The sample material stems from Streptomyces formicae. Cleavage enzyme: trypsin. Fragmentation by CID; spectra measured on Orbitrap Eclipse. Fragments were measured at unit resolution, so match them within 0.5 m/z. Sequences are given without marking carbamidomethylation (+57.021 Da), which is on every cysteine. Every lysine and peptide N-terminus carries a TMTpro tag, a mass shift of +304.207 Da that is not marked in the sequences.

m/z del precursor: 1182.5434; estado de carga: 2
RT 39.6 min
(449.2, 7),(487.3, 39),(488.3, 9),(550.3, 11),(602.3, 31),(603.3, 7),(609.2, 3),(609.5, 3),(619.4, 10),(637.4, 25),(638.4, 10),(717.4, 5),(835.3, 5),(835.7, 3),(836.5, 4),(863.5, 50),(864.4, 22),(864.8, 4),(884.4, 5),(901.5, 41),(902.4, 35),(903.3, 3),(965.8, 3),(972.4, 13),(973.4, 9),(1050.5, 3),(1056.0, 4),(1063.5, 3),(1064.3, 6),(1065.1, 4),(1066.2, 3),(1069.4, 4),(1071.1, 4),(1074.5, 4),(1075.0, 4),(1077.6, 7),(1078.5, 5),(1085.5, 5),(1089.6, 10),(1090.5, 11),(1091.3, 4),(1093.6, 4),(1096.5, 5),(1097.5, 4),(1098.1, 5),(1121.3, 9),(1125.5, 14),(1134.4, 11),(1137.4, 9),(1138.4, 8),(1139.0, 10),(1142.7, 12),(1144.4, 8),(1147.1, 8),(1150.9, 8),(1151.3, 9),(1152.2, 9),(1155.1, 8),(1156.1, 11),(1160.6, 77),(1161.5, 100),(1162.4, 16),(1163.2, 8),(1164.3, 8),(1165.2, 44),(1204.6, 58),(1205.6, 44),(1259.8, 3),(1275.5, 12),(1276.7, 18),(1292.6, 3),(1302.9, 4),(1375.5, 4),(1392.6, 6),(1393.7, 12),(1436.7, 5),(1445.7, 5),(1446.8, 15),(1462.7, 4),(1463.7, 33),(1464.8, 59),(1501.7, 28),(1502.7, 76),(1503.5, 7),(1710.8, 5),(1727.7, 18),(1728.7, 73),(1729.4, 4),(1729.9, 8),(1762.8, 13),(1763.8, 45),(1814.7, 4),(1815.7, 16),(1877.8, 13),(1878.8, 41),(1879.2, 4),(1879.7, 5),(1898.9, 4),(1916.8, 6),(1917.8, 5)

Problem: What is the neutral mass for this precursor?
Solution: From (m/z − 1.00728) × 2 we get 2363.072 Da.

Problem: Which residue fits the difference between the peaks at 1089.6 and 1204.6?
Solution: That is a gap of 115.0, so it matches aspartate (D) (residue mass 115.0).

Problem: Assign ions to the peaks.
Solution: 449.2 -> b2+, 487.3 -> y5+, 488.3 -> y5+ isotope, 550.3 -> b3+, 602.3 -> y6+, 603.3 -> y6+ isotope, 609.5 -> a4+, 619.4 -> b4-H2O+, 637.4 -> b4+, 638.4 -> b4+ isotope, 717.4 -> y7+, 863.5 -> b6+, 864.4 -> b6+ isotope, 884.4 -> y9-NH3+, 901.5 -> y9+, 972.4 -> y10+, 973.4 -> y10+ isotope, 1089.6 -> b8+, 1160.6 -> y12+, 1204.6 -> b9+, 1205.6 -> b9+ isotope, 1275.5 -> y13+, 1392.6 -> b11+, 1445.7 -> b12-H2O+, 1463.7 -> b12+, 1501.7 -> y15+, 1710.8 -> y17-NH3+, 1727.7 -> y17+, 1762.8 -> b15+, 1814.7 -> y18+, 1877.8 -> b16+

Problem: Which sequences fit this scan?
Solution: GSTSPEPEDSTAPSDDSAPGR, secure, 99%

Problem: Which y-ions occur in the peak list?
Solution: y5, y6, y7, y9, y10, y12, y13, y15, y17 and y18.

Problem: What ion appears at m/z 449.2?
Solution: The peak at m/z 449.2 belongs to b2+, i.e. the first 2 residues (GS), charge 1+.

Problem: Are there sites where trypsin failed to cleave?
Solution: There are none.